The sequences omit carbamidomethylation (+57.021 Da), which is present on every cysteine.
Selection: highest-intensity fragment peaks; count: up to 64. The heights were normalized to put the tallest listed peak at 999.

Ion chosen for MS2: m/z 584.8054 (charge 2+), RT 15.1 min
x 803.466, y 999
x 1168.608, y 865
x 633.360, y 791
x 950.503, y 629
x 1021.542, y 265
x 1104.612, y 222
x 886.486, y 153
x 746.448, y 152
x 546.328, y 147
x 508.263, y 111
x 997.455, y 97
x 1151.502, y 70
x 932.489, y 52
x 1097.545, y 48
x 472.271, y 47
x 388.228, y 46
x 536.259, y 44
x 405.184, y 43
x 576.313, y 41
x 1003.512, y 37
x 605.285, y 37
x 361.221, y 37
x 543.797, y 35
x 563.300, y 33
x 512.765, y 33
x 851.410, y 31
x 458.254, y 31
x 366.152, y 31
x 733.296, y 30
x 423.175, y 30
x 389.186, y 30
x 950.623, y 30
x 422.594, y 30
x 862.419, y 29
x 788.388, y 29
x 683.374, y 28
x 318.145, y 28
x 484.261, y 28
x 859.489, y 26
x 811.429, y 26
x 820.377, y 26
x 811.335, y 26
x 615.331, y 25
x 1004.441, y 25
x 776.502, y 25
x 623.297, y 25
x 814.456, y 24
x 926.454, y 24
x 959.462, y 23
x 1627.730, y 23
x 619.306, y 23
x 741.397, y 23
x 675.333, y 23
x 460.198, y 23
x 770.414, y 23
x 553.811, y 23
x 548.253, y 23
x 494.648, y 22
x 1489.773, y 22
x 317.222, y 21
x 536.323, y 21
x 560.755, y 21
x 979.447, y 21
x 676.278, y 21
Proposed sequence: KM[Oxidation]M[Oxidation]LSQIASK
How sure: moderate
Peaks accounted for: 423.175 [b3] | 508.263 [a4] | 536.259 [b4] | 546.328 [y5] | 605.285 [b5-H2O] | 623.297 [b5] | 633.360 [y6] | 746.448 [y7] | 1168.608 [precursor]

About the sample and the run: The proteins underwent trypsin digestion. The mass spectrometer used for acquisition was timsTOF Pro.